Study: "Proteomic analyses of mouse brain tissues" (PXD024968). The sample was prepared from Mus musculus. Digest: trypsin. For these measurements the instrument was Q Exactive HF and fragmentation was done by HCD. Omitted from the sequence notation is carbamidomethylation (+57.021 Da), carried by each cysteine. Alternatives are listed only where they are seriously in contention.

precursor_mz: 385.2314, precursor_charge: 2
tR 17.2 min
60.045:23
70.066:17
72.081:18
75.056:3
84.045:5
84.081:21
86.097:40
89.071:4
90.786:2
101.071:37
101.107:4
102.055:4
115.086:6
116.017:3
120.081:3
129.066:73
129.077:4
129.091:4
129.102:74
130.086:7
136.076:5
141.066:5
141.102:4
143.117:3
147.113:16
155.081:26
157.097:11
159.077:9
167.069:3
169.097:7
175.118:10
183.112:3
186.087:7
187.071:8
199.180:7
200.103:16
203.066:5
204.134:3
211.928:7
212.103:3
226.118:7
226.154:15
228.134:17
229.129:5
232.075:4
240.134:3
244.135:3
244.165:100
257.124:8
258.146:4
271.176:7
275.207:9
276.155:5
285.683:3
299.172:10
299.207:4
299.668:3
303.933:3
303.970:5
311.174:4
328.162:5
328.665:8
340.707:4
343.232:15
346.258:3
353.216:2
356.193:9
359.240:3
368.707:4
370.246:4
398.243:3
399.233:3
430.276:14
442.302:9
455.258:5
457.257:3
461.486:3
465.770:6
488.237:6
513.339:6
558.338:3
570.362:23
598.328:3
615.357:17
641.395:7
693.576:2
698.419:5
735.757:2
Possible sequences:
  AGAGAVVPK [very strong, 99%]
Mods: none
Chemical formula: C34H60N10O10
Matched intensity: 57%
Backbone bonds with an ion: 8 of 8
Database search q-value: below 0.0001
Organism: Mus musculus
Precursor neutral mass: 768.448 Da
Order taken from the database: none
Assignments: 147.113: y1, 244.165: y2, 343.232: y3, 442.302: y4, 513.339: y5, 570.362: y6, 285.683: y6^2+, 641.395: y7, 698.419: y8, 129.066: b2, 200.103: b3, 257.124: b4, 328.162: b5, 129.102: y1-H2O, 130.086: y1-NH3, 226.154: y2-H2O, 101.071: a2, 229.129: a4, 186.087: internal GAG, 228.134: internal GAV, 299.172: internal AGAV, 70.066: imm P, 72.081: imm V, 84.081: imm K-NH3, 101.107: imm K